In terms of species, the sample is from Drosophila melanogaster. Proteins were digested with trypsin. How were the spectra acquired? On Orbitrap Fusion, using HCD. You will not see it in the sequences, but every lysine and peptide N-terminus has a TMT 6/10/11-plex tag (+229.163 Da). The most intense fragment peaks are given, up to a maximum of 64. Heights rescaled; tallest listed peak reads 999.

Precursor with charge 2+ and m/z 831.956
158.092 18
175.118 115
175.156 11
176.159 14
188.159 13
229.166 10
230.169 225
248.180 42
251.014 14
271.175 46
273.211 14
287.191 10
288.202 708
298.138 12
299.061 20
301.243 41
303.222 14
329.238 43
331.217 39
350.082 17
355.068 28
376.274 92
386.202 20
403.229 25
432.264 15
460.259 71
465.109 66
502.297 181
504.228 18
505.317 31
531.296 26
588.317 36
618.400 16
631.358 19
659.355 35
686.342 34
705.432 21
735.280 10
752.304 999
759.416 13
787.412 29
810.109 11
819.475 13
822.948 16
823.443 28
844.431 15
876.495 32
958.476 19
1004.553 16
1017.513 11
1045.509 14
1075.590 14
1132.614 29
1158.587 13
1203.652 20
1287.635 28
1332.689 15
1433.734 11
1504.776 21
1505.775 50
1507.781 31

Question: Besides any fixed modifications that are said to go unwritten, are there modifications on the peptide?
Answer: None.

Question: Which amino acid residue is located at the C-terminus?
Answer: The residue is lysine (K).

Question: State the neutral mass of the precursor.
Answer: The expression (m/z − 1.00728) × 2 evaluates to 1661.897 Da.

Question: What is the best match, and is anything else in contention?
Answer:
1. TEAGAQGNSLEK - 99%

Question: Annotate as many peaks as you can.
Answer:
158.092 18 n/a
175.118 115 n/a
175.156 11 n/a
176.159 14 n/a
188.159 13 n/a
229.166 10 n/a
230.169 225 tag ion
248.180 42 n/a
251.014 14 n/a
271.175 46 n/a
273.211 14 n/a
287.191 10 n/a
288.202 708 n/a
298.138 12 n/a
299.061 20 n/a
301.243 41 n/a
303.222 14 a1
329.238 43 n/a
331.217 39 b1
350.082 17 n/a
355.068 28 n/a
376.274 92 y1
386.202 20 n/a
403.229 25 n/a
432.264 15 a2
460.259 71 b2
465.109 66 n/a
502.297 181 n/a
504.228 18 n/a
505.317 31 y2
531.296 26 b3
588.317 36 b4
618.400 16 y3
631.358 19 a5
659.355 35 b5
686.342 34 n/a
705.432 21 y4
735.280 10 n/a
752.304 999 n/a
759.416 13 a6
787.412 29 b6
810.109 11 n/a
819.475 13 y5
822.948 16 prec-18(2+)
823.443 28 prec-17(2+)
844.431 15 b7
876.495 32 y6
958.476 19 b8
1004.553 16 y7
1017.513 11 a9
1045.509 14 b9
1075.590 14 y8
1132.614 29 y9
1158.587 13 b10
1203.652 20 y10
1287.635 28 b11
1332.689 15 y11
1433.734 11 n/a
1504.776 21 n/a
1505.775 50 n/a
1507.781 31 n/a

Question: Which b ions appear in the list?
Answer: b1, b2, b3, b4, b5, b6, b7, b8, b9, b10 and b11.

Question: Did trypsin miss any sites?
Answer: There are none.